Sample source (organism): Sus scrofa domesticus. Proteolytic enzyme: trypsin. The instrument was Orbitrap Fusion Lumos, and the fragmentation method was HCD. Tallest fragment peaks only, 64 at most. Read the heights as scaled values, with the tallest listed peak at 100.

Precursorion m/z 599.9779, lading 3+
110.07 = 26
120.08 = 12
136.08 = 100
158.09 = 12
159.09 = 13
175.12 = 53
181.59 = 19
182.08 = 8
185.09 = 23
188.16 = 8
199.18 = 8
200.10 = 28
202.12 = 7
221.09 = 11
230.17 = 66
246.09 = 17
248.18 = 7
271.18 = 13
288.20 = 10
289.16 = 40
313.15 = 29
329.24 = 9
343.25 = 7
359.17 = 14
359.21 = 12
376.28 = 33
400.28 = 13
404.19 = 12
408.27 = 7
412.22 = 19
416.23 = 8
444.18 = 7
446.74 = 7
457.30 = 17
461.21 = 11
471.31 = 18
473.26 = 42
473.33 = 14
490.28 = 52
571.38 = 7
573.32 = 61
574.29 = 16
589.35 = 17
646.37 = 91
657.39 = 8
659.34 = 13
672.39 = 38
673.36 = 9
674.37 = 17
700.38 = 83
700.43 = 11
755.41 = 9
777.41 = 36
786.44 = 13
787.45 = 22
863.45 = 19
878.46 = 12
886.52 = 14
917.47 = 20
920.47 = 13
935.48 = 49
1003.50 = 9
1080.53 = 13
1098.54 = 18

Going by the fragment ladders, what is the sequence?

A precursor at m/z 599.9779 with charge 3+ means a neutral mass of 1796.912 Da.

Reading from the C-terminal end, the y series starts at water plus a proton (19.018):
y1 175.12: +156.10 = R
y2 288.20: +113.08 = L/I
y 589.35: +301.15 = an unassigned stretch
y 646.37: +57.02 = G
y 777.41: +131.04 = M
y 878.46: +101.05 = T
y 935.48: +57.02 = G
y 1098.54: +163.06 = Y
From the last y ion up to MH+: 699.38 = an unassigned stretch

b series, read from the N-terminus, beginning at a proton (1.007):
b1 359.21: +358.20 = E with the terminal +229.16
b2 416.23: +57.02 = G
b3 473.26: +57.03 = G
b5 700.38: +227.12 = possibly A + R, or L/I + N, or Q + V (order not shown)
b6 863.45: +163.07 = Y
b7 920.47: +57.02 = G

Partial sequence: [TMT6plex]-EGG[gap 227.12]YGTMG[gap 301.15]LR. Leu and Ile weigh the same, so both are written L.

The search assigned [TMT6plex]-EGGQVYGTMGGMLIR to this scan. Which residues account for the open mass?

QV accounts for the 227.12 gap (calc. 227.127).
GML accounts for the 301.15 gap (calc. 301.146).
Its calculated mass is 1796.912 Da, and the precursor gives 1796.912.

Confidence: 0.99
Fragment annotation: 136.08 [immonium Y], 158.09 [y1-NH3], 175.12 [y1], 221.09 [internal YG], 230.17 [whole tag], 246.09 [internal MGG], 271.18 [y2-NH3], 288.20 [y2], 359.17 [internal GGML], 359.21 [b1], 416.23 [b2], 473.26 [b3], 589.35 [y5], 646.37 [y6], 672.39 [a5], 700.38 [b5], 777.41 [y7], 863.45 [b6], 878.46 [y8], 917.47 [y9-H2O], 920.47 [b7], 935.48 [y9], 1003.50 [b8-H2O], 1080.53 [y10-H2O], 1098.54 [y10]